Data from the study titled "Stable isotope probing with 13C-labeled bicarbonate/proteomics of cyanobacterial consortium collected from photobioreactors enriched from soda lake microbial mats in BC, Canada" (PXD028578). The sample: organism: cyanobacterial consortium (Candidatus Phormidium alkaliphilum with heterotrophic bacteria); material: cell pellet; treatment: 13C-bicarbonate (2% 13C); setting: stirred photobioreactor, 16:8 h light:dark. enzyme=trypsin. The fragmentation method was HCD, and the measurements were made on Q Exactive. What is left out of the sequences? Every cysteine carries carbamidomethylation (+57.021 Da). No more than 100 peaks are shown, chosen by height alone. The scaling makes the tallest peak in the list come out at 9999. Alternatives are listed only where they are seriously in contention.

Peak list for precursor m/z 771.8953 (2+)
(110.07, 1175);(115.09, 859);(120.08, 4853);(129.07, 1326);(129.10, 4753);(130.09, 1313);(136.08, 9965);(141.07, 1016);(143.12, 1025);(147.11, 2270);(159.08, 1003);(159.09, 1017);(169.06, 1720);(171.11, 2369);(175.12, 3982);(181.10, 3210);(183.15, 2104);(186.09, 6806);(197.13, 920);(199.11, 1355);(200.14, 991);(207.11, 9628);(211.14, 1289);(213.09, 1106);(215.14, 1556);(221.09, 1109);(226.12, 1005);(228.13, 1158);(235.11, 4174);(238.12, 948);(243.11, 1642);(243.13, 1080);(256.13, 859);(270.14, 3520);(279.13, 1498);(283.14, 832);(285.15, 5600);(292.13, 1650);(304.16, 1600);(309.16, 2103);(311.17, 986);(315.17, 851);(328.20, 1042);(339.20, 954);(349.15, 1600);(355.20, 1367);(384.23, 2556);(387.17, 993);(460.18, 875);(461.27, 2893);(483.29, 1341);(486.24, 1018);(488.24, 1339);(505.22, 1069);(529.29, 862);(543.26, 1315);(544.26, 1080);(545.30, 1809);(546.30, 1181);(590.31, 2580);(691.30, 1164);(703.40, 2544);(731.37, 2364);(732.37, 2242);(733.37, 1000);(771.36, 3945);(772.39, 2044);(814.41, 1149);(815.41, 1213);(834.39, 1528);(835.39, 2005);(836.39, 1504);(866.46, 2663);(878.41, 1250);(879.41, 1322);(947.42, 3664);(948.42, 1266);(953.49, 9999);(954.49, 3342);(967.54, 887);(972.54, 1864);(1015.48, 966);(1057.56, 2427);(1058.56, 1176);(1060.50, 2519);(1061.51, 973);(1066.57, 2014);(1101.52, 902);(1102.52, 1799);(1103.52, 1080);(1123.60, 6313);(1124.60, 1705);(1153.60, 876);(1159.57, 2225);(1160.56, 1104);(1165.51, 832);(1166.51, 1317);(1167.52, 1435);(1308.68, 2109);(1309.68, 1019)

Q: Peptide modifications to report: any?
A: No modification to report.

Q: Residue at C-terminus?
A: Lysine, symbol K.

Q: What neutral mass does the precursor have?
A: Applying (m/z − 1.00728) × 2 yields 1541.776 Da.

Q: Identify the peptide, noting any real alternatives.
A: ANVVVIGAQWGDEGK
Confidence: probable, 90%

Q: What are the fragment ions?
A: 129.10: y1-H2O; 130.09: y1-NH3; 147.11: y1; 159.09: W immonium; 169.06: b2-NH3; 186.09: b2; 285.15: b3; 315.17: y3-H2O; 384.23: b4; 483.29: b5; 505.22: y5; 691.30: y6; 947.42: y9; 948.42: y9 13C; 1060.50: y10; 1061.51: y10 13C; 1159.57: y11; 1160.56: y11 13C

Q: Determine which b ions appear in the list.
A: b2, b3, b4 and b5.

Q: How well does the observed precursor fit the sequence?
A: Theory gives m/z 771.8992; the error is then -5.0 ppm.